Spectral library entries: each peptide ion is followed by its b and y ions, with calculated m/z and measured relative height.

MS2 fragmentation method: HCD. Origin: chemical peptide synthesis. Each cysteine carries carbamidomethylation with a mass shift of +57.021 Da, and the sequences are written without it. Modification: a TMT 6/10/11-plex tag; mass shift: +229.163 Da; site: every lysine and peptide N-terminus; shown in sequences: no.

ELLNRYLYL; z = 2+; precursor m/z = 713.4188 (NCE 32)
132.102:0.040 [y1]
295.165:0.740 [y2]
359.213:0.780 [b1]
408.249:0.020 [y3]
428.266:0.820 [b5^2]
472.297:0.420 [b2]
509.798:0.320 [b6^2]
566.340:0.860 [b7^2]
585.381:0.380 [b3]
647.871:1.000 [b8^2]
727.414:0.040 [y5]
841.457:0.080 [y6]
954.541:0.120 [y7]
1067.625:0.200 [y8]
1131.672:0.060 [b7]

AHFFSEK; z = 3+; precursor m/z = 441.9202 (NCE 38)
219.637:0.190 [b2^2]
293.171:0.080 [b3^2]
301.207:0.340 [b1]
376.276:0.270 [y1]
438.266:1.000 [b2]
505.318:0.140 [y2]
585.335:0.110 [b3]
592.350:0.400 [y3]
739.419:0.100 [y4]

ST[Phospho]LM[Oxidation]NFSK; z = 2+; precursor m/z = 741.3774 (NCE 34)
317.202:0.940 [b1]
376.276:1.000 [y1]
463.308:0.890 [y2]
498.216:0.800 [b2]
610.376:0.650 [y3]
611.300:0.180 [b3]
724.419:0.900 [y4]
758.336:0.120 [b4]
871.455:0.250 [y5]
984.539:0.520 [y6]

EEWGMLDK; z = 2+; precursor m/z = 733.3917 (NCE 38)
359.213:0.400 [b1]
376.276:1.000 [y1]
488.255:0.580 [b2]
491.303:0.210 [y2]
604.387:0.170 [y3]
674.335:0.190 [b3]
731.356:0.270 [b4]
735.427:0.100 [y4]
792.449:0.240 [y5]
862.397:0.210 [b5]
975.481:0.090 [b6]
978.528:0.170 [y6]
1090.508:0.200 [b7]
1107.571:0.080 [y7]

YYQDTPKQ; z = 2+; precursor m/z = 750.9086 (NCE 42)
393.234:0.840 [b1]
504.334:0.140 [y2]
556.297:0.310 [b2]
601.387:0.950 [y3]
684.355:0.200 [b3]
702.435:0.470 [y4]
799.382:1.000 [b4]
817.462:0.160 [y5]
900.430:0.290 [b5]
945.520:0.080 [y6]
1108.584:0.090 [y7]

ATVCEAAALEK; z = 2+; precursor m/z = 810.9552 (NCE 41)
301.207:0.830 [b1]
376.276:0.730 [y1]
402.255:1.000 [b2]
501.323:0.470 [b3]
505.318:0.400 [y2]
618.402:0.310 [y3]
661.354:0.330 [b4]
689.440:0.300 [y4]
760.477:0.190 [y5]
790.397:0.690 [b5]
831.514:0.160 [y6]
861.434:0.620 [b6]
932.471:0.500 [b7]
960.556:0.070 [y7]
1003.508:0.300 [b8]
1116.592:0.060 [b9]
1120.587:0.090 [y8]
1219.655:0.040 [y9]
1245.635:0.030 [b10]
1320.703:0.020 [y10]

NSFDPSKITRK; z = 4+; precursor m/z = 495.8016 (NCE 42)
317.216:0.010 [y3^2]
344.213:0.120 [b1]
373.758:0.020 [y4^2]
376.276:0.120 [y1]
429.955:1.000 [y7^3]
431.245:0.190 [b2]
517.320:0.010 [y9^3]
546.331:0.010 [y10^3]
578.314:0.090 [b3]
595.903:0.010 [y6^2]
617.845:0.030 [b7^2]
644.429:0.050 [y7^2]
693.341:0.550 [b4]
775.477:0.010 [y9^2]

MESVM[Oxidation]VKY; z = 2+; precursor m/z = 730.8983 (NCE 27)
361.211:0.390 [b1]
490.253:0.600 [b2]
539.339:0.350 [y2]
577.285:0.300 [b3]
638.407:0.220 [y3]
640.361:1.000 [b7^2]
676.354:0.430 [b4]
785.443:0.190 [y4]
823.389:0.160 [b5]
884.511:0.070 [y5]
922.458:0.170 [b6]
971.543:0.250 [y6]
1100.586:0.220 [y7]

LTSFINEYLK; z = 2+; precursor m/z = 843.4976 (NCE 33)
343.254:1.000 [b1]
376.276:1.000 [y1]
444.302:0.460 [b2]
489.360:0.460 [y2]
531.334:0.400 [b3]
652.423:0.510 [y3]
678.402:0.550 [b4]
781.466:0.230 [y4]
791.486:0.500 [b5]
895.509:0.600 [y5]
905.529:0.230 [b6]
1008.593:0.320 [y6]
1034.572:0.370 [b7]
1155.661:0.170 [y7]
1197.635:0.260 [b8]
1242.693:0.250 [y8]
1310.719:0.210 [b9]
1343.741:0.440 [y9]